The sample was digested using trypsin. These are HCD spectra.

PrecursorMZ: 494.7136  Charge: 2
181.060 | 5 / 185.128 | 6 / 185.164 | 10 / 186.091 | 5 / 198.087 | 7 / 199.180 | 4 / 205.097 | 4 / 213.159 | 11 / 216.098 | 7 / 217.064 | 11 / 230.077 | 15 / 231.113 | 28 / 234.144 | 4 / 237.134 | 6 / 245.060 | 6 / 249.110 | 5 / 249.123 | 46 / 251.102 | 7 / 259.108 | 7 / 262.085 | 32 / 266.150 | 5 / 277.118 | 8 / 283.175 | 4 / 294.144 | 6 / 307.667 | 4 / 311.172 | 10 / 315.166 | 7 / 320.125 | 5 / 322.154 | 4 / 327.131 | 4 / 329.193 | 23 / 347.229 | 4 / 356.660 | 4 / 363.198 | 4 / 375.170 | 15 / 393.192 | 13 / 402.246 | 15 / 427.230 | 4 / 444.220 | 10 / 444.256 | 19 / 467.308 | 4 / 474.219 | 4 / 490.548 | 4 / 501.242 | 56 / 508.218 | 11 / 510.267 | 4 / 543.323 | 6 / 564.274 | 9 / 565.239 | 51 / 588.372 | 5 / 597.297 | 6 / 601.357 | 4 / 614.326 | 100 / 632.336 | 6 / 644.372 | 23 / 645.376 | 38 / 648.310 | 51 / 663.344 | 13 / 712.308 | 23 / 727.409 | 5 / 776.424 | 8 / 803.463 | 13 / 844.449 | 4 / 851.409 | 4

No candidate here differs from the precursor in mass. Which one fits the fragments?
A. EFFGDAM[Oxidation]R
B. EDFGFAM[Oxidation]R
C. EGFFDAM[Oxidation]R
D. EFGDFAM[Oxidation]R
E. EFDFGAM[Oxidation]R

A, i.e. EFFGDAM[Oxidation]R. Per candidate, the matched b and y ions number 7 for A, 2 for B, 3 for C, 5 for D and 5 for E.

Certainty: 99%
Labelled peaks:
322.15,y2
393.19,y3
508.22,y4
565.24,y5
712.31,y6
356.66,y6++
277.12,b2
329.19,y3-CH4SO
444.22,y4-CH4SO
501.24,y5-CH4SO
648.31,y6-CH4SO
259.11,b2-H2O
249.12,a2
Likely interfering peptide: M[Oxidation]NIPDNLR (2+, m/z 494.75): b2 262.09, b3 375.17, y3 402.25, y5 614.33, y6 727.41